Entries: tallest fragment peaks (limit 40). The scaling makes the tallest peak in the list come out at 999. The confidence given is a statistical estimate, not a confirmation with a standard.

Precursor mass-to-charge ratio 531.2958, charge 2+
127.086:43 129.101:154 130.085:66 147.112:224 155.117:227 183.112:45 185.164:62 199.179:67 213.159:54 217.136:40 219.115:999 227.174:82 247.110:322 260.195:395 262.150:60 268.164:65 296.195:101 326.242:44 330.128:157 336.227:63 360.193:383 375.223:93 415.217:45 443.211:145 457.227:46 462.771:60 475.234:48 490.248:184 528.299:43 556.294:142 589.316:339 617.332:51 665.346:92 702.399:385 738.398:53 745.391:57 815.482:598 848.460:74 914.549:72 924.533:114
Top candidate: M[Oxidation]VLIVDDIK
Match confidence: 99%
Could also be: nothing close
Calculated monoisotopic mass: 1060.5838 Da
Precursor error: -6.4 ppm
Explained intensity: 80%
Bonds covered: 8 of 8
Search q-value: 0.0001
Protein match: histidine kinase (Fjoh_3355, A5FEK5)
Species: Flavobacterium johnsoniae
Annotated peaks: 129.101 (y1-H2O), 130.085 (y1-NH3), 147.112 (y1), 183.112 (b2-CH4SO), 185.164 (int VL-CO), 199.179 (int LI-CO), 213.159 (int VL), 219.115 (a2), 227.174 (int LI), 247.110 (b2), 260.195 (y2), 296.195 (b3-CH4SO), 326.242 (int VLI), 330.128 (int VDD), 360.193 (b3), 375.223 (y3), 443.211 (int IVDD), 490.248 (y4), 589.316 (y5), 702.399 (y6), 738.398 (b7-CH4SO), 815.482 (y7), 914.549 (y8)

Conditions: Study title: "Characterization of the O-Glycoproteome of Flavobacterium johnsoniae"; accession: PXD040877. The sample was taken from Flavobacterium johnsoniae UW101. Recorded for this sample: strain: UW101; material: soluble fraction; extract: SDS-PAGE gel bands, trypsin digest. The protease used was trypsin. The measurements were made on Orbitrap Fusion Lumos.